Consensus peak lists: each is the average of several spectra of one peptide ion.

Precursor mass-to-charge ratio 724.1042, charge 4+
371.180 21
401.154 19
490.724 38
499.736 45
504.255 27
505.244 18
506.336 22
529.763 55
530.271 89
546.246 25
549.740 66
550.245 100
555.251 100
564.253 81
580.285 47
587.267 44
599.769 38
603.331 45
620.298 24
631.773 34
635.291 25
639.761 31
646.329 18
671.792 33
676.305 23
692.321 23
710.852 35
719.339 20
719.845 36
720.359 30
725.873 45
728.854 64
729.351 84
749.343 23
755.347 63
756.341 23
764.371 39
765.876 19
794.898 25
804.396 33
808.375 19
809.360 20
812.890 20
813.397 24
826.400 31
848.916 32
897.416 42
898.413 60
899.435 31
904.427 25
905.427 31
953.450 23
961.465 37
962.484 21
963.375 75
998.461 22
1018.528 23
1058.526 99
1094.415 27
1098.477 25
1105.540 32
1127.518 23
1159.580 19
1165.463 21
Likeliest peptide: KEEAEPAAATEAAPAPAETPSEAAVVEEK [99%]
PTMs: none | Elemental formula: C123H197N31O49 | Calculated mass: 2892.3876 Da | Order not fixed by the main ion series: K1-E5, P16-E18, S21-A24, V26-K29
Assigned peaks: 555.251 b11-18(2+) | 1058.526 y10 | 729.351 y14(2+) isotope | 564.253 b11(2+) | 728.854 y14(2+) | 755.347 b7 | 529.763 y10(2+) | 580.285 y11(2+) | 499.736 b10(2+) | 603.331 y5 | 587.267 b5 | 897.416 b9 | 764.371 y15(2+) | 599.769 b12(2+) | 490.724 b10-18(2+) | 961.465 y9 | 719.845 p-17(4+) | 804.396 y16-17(2+) | 1105.540 y23(2+) | 826.400 b8 | 720.359 y14-17(2+) | 504.255 y4 | 635.291 b13(2+) | 813.397 y16(2+) isotope | 756.341 b7 isotope | 1127.518 b11 | 998.461 b10 | 962.484 y9 isotope | 719.339 b15(2+) | 812.890 y16(2+) | 809.360 b8-17 | 1159.580 y11 | 808.375 b8-18

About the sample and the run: The sample originates from Zea mays. Fragmentation by CID.